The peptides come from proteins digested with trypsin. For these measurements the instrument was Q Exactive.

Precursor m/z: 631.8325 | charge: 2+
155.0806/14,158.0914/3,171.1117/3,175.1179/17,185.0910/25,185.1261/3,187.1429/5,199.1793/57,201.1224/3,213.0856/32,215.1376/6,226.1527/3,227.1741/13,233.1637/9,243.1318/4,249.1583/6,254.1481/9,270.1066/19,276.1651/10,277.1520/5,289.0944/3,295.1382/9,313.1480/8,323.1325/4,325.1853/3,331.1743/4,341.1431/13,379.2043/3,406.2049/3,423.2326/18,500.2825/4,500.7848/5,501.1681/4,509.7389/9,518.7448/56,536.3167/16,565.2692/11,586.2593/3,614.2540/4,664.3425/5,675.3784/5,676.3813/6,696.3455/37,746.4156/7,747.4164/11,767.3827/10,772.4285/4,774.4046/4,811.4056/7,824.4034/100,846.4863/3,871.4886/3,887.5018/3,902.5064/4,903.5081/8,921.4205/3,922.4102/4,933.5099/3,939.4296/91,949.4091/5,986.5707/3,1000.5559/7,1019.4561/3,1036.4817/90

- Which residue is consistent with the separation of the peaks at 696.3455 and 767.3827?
  gap=71.0372; residue=alanine (A); residue mass=71.0371

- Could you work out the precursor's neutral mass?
  With 1.00728 as the proton mass, (m/z − 1.00728) × 2 = 1261.650 Da.

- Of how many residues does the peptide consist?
  11 residues in total.

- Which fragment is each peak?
    175.1179 y1
  276.1651 y2
  423.2326 y3
  536.3167 y4
  696.3455 y5
  767.3827 y6
  824.4034 y7
  939.4296 y8
  1036.4817 y9
  518.7448 y9²⁺
  227.1741 b2
  158.0914 y1-NH3
  406.2049 y3-NH3
  921.4205 y8-H2O
  922.4102 y8-NH3
  1019.4561 y9-NH3
  509.7389 y9-H2O²⁺
  199.1793 a2
  185.0910 int(PD-CO)
  213.0856 int(PD)
  270.1066 int(PDG)
  289.0944 int(GAC[Carbamidomethyl])
  341.1431 int(PDGA)
  614.2540 int(PDGAC[Carbamidomethyl]L)

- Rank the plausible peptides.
  LLPDGAC[Carbamidomethyl]LFTR - 99%

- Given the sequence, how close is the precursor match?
  The calculated value is m/z 631.8317, and the resulting error is +1.2 ppm.

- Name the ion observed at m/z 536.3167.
  At m/z 536.3167 the ion is y4, which denotes the last 4 residues (LFTR), charge 1+.

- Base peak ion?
  The annotation at m/z 824.4034 is y7, which stands for the last 7 residues (GACLFTR), charge 1+.

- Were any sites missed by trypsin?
  None were missed.